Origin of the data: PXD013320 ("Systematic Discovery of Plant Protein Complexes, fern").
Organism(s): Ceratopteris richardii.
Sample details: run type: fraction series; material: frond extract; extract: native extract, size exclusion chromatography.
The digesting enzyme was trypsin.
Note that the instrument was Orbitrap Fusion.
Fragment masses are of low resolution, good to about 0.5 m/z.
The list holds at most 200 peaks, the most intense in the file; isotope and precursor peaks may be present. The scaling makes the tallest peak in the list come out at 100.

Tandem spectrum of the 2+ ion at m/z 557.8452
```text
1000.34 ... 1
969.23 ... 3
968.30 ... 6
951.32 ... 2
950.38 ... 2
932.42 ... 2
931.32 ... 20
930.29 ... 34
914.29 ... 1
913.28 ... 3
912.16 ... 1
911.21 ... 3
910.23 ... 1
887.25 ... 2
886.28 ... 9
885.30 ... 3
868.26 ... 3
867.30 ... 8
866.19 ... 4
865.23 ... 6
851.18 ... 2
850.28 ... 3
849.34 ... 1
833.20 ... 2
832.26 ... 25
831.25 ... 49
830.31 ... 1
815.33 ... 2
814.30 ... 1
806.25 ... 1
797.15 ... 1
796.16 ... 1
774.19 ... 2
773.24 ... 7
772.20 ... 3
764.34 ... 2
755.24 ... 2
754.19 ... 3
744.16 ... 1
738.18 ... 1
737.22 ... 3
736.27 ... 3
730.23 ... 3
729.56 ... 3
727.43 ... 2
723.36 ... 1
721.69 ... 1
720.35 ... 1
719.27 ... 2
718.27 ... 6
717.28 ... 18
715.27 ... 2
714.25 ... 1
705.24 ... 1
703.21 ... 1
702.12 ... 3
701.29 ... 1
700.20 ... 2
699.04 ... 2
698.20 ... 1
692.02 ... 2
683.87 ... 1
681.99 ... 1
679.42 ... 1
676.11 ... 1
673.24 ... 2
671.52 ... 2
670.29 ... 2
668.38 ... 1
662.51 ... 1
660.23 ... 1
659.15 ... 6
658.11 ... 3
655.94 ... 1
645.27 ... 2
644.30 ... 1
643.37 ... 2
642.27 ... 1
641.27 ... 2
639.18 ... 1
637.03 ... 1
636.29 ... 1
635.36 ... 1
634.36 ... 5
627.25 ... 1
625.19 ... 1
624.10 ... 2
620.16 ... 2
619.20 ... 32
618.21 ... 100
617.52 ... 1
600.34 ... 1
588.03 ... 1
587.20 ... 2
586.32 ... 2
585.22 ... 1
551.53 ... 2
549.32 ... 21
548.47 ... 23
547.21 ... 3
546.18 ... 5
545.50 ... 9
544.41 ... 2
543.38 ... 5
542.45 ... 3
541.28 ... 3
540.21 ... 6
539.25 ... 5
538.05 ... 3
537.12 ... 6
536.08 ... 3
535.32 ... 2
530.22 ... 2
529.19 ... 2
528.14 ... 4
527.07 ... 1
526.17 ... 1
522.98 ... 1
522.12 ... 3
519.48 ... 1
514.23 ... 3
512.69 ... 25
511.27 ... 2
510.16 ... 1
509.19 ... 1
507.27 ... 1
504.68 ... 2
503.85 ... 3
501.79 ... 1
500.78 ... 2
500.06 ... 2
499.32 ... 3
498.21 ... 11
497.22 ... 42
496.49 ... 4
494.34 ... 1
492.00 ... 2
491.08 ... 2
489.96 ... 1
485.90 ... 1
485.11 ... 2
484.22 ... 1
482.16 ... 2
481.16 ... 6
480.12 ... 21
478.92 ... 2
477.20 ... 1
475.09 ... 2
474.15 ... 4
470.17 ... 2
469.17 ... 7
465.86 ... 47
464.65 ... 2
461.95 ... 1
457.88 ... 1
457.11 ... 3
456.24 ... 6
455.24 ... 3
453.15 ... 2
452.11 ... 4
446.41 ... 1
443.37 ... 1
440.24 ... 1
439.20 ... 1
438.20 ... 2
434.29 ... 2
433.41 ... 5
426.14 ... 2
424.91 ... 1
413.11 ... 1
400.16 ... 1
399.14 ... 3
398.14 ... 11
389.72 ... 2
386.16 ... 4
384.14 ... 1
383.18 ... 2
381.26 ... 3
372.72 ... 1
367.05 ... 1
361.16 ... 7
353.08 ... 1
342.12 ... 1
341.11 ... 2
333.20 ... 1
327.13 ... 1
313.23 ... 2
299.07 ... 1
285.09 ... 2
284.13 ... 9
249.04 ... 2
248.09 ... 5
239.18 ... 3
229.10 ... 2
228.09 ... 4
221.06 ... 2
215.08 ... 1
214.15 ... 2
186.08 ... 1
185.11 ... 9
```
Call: ALVNVGSILTK [0.99]
Chemical formula: C50H91N13O15; Error: +0.1 ppm; Explained intensity: 53%; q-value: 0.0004; Observed mass: 1113.676 Da
Labelled peaks:
248.09 y2
361.16 y3
474.15 y4
618.21 y6
717.28 y7
831.25 y8
930.29 y9
465.86 y9^2
185.11 b2
284.13 b3
398.14 b4
497.22 b5
641.27 b7
480.12 b5-17
736.27 b8-18
548.47 precursor-18^2
399.14 b4+i
481.16 b5-17+i
498.21 b5+i
619.20 y6+i
642.27 b7+i
718.27 y7+i
832.26 y8+i
931.32 y9+i